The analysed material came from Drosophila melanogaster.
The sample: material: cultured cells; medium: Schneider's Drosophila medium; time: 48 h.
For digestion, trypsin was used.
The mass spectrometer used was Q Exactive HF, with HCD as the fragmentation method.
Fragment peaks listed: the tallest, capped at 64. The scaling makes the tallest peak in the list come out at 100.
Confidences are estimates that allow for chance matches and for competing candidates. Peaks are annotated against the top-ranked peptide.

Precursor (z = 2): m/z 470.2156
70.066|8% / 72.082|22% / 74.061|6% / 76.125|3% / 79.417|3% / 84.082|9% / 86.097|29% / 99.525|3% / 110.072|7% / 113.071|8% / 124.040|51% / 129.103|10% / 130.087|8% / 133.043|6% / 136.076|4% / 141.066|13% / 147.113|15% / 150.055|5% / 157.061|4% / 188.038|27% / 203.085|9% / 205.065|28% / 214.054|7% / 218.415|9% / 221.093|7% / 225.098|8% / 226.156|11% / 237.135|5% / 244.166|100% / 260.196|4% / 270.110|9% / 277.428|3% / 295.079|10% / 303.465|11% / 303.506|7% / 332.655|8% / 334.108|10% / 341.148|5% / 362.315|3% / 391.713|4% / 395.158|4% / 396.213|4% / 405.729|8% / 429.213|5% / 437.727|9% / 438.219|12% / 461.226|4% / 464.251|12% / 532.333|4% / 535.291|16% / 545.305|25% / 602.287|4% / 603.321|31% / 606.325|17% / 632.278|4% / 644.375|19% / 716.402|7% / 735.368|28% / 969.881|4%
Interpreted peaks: 147.113 y(1)+ | 244.166 y(2)+ | 464.251 y(4)+ | 535.291 y(5)+ | 606.325 y(6)+ | 735.368 y(7)+ | 205.065 b(2)+ | 334.108 b(3)+ | 129.103 y(1)-H2O+ | 130.087 y(1)-NH3+ | 226.156 y(2)-H2O+ | 141.066 b(2)-CH4SO+ | 270.110 b(3)-CH4SO+ | 341.148 b(4)-CH4SO+ | 438.219 parent-CH4SO++ | 70.066 immonium P | 84.082 immonium K-NH3 | 136.076 immonium Y
Candidates, best first:
1) GM[Oxidation]EAAGYPK 0.99
PTMs: oxidation on M2
Precursor mass error: -0.1 ppm
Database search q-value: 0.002
Source protein: Bifunctional methylenetetrahydrofolate dehydrogenase/cyclohydrolase, mitochondrial (Nmdmc, Q04448)
Position in protein: 30-38
Species: Drosophila melanogaster
Measured neutral mass: 938.417 Da
Residues whose order the peaks leave open: G1-M2, G6-Y7